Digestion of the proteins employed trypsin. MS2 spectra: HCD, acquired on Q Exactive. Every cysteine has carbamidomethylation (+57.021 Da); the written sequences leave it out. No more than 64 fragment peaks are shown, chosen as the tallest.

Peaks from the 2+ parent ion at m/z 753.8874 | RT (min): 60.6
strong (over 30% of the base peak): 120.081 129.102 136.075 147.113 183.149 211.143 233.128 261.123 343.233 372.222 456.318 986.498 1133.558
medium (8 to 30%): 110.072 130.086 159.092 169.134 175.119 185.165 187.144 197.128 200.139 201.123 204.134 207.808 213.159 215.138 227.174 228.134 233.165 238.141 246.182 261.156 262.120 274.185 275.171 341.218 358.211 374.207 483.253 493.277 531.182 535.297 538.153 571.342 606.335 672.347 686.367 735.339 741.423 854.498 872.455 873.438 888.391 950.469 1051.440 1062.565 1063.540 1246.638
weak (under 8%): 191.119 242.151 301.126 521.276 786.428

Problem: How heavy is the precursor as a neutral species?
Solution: Applying (m/z − 1.00728) × 2 yields 1505.760 Da.

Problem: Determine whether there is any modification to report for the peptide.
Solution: Modifications to report: none.

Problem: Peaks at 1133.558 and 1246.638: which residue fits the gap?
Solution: Measured gap 113.080 versus residue mass 113.084: a match to leucine or isoleucine (L/I).

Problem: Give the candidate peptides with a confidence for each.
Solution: YPIFNWDDLPVK
How sure: firm
Close rivals: none close

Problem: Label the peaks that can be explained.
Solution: imm(F) 120.081 | y1-H2O 129.102 | y1-NH3 130.086 | imm(Y) 136.075 | y1 147.113 | imm(W) 159.092 | PV-CO internal 169.134 | PI-CO internal 183.149 | PV internal 197.128 | PI internal 211.143 | a2 233.128 | y2 246.182 | b2 261.123 | FN internal 262.120 | NW internal 301.126 | y3 343.233 | PIF internal 358.211 | b3 374.207 | y4 456.318 | a4 493.277 | b4 521.276 | NWDD internal 531.182 | y5 571.342 | y11++ 672.347 | y6 686.367 | y7 872.455 | y8 986.498 | b8 1051.440 | y9 1133.558 | y10 1246.638

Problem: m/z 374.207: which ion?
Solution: m/z 374.207 is due to b3, that is, the first 3 residues (YPI), charge 1+.

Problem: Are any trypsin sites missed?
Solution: None.

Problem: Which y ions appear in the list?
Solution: y1, y2, y3, y4, y5, y6, y7, y8, y9, y10 and y11.